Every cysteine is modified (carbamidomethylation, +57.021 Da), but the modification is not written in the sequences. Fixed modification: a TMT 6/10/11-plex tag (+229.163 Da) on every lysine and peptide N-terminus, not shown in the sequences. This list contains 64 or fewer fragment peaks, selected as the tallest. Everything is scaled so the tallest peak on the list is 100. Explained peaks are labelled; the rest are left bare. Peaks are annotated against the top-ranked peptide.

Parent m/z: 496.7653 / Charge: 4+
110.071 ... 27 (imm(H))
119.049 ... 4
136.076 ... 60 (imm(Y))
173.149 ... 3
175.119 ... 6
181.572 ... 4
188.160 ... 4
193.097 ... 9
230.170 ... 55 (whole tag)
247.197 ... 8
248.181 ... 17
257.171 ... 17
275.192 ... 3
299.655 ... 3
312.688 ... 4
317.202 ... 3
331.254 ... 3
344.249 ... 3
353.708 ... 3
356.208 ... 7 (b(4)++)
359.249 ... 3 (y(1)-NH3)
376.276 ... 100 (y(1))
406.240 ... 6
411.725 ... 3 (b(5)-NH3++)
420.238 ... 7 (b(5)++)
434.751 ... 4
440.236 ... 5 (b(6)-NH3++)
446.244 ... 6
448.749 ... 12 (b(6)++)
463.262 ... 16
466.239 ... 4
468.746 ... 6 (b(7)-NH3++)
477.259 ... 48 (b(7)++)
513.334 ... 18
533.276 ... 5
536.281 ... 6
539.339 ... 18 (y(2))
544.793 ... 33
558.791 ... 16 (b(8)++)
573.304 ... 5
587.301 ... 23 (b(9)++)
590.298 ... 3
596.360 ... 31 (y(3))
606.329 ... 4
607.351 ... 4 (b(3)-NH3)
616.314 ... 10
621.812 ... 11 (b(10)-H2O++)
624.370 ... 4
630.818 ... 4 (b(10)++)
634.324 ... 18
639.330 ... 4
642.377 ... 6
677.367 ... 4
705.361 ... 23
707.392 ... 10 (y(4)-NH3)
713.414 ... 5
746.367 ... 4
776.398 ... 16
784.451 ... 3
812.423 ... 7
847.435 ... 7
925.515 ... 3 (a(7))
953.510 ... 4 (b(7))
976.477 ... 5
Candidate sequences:
1. RTHSQGGYGSQGYK | confident
Modified residues: only the fixed ones; Error: -0.4 ppm; Backbone bonds with an ion: 10 of 13; Protein: Phenylalanine--tRNA ligase alpha subunit (Farsa, Q8C0C7); Species: Mus musculus

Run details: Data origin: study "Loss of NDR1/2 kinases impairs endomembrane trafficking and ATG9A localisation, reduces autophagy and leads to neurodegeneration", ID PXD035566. Sampled organism(s): Mus musculus. Sample details: strain: C57BL/6J background; material: hippocampus; time: postnatal day 20; extract: total proteome (phospho-enrichment flow-through), high-pH reversed-phase fraction; tmt mix: 5 control and 5 Ndr1/2 double knockout hippocampi; fraction: high-pH fraction 4. Proteolysis was carried out with trypsin. Instrument and fragmentation method: Orbitrap Eclipse, HCD.